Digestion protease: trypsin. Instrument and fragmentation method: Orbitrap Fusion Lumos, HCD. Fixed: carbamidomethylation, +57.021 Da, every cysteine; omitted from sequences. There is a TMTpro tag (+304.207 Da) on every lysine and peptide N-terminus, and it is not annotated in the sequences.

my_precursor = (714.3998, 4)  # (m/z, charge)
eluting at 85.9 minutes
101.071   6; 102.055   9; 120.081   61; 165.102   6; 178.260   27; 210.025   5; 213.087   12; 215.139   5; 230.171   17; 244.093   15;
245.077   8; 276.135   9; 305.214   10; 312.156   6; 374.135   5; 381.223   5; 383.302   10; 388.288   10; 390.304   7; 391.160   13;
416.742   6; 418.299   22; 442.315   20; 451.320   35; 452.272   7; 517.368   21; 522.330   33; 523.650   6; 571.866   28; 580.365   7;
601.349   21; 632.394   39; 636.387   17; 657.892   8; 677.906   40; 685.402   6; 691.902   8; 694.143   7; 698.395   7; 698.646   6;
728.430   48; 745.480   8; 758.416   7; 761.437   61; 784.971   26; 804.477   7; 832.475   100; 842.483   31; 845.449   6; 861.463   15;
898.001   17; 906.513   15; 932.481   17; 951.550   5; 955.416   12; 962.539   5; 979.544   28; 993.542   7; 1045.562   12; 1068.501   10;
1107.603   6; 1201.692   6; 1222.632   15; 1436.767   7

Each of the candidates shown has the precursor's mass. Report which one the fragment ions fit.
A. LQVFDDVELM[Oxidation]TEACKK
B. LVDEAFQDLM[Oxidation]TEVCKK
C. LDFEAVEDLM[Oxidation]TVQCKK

B, i.e. LVDEAFQDLM[Oxidation]TEVCKK.

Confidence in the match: 90%
What each peak is:
mz,ion
451.320,y1
442.315,y2++
522.330,y3++
571.866,y4++
636.387,y5++
418.299,b1
517.368,b2
632.394,b3
761.437,b4
832.475,b5
979.544,b6
1107.603,b7
1222.632,b8
677.906,y6-H2O++
390.304,a1
804.477,a5
951.550,a6
698.395,precursor-CH4SO++++
244.093,QD internal
245.077,DE internal
276.135,FQ internal
391.160,FQD internal
101.071,imm(Q)
102.055,imm(E)
120.081,imm(F)
305.214,intact tag
698.646,precursor-CH4SO++++ isotope